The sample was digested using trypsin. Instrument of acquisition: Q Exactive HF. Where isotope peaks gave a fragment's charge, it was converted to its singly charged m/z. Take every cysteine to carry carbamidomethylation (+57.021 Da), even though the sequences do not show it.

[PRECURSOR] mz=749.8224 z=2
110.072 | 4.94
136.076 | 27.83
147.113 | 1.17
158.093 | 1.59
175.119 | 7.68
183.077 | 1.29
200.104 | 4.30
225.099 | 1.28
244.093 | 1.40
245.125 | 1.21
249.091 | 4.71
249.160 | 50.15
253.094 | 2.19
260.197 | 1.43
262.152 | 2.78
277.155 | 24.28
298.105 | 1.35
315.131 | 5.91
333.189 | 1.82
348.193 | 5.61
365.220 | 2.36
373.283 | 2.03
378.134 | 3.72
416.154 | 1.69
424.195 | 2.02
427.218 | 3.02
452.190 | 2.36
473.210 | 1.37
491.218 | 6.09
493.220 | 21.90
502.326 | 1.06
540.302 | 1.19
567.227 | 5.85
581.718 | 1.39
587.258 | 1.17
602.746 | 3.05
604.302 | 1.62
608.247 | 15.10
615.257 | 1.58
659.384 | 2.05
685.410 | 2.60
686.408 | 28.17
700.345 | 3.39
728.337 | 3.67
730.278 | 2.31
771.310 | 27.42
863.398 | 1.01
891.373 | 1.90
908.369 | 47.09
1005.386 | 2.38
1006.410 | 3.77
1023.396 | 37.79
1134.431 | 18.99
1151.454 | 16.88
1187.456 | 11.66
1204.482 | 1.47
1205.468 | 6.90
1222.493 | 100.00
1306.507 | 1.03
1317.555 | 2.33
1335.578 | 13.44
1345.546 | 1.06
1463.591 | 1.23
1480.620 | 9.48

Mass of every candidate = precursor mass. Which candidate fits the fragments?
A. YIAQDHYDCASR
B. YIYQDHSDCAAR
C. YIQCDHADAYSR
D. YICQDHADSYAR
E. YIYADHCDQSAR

A, which is YIAQDHYDCASR.

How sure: almost certain, 99%
Peak annotations:
175.119,y(1)
262.152,y(2)
333.189,y(3)
493.220,y(4)
608.247,y(5)
771.310,y(6)
908.369,y(7)
1023.396,y(8)
1151.454,y(9)
1222.493,y(10)
1335.578,y(11)
277.155,b(2)
348.193,b(3)
728.337,b(6)
158.093,y(1)-17
245.125,y(2)-17
1005.386,y(8)-18
1134.431,y(9)-17
567.227,y(9)-18^2
1204.482,y(10)-18
1205.468,y(10)-17
602.746,y(10)-18^2
1317.555,y(11)-18
1306.507,b(11)-18
249.160,a(2)
700.345,a(6)
200.104,AQ internal
225.099,DH-28 internal
244.093,QD internal
253.094,DH internal
315.131,AQD internal
416.154,DHY internal
452.190,AQDH internal
110.072,Imm-H
136.076,Imm-Y